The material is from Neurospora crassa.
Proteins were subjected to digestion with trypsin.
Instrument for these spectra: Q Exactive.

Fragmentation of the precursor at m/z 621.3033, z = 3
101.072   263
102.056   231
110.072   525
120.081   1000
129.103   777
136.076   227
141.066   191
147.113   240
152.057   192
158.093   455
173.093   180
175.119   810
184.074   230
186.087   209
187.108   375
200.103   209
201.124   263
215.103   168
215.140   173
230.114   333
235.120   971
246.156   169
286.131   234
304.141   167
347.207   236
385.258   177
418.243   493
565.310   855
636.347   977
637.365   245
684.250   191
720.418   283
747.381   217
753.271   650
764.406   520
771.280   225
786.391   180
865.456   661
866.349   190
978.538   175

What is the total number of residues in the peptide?
Its length is 18 residues.

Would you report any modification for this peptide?
Yes, the peptide bears phosphorylation on S3.

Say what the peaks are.
175.119: y1 +R
246.156: y2 +A
347.207: y3 +T
418.243: y4 +A
565.310: y5 +F
636.347: y6 +A
764.406: y7 +Q
865.456: y8 +T
978.538: y9 +L
235.120: b2 +HP
684.250: b7
771.280: b8 +S
158.093: y1-17
747.381: y7-17
304.141: b3-98
753.271: b8-18
786.391: b9-98
866.349: b9-18
173.093: int AT
200.103: int QA
201.124: int SL
215.140: int LT
230.114: int TQ
101.072: Imm-Q
110.072: Imm-H
120.081: Imm-F

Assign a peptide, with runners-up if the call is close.
HPS[Phospho]GPGASLLTQAFATAR
ID confidence: 0.99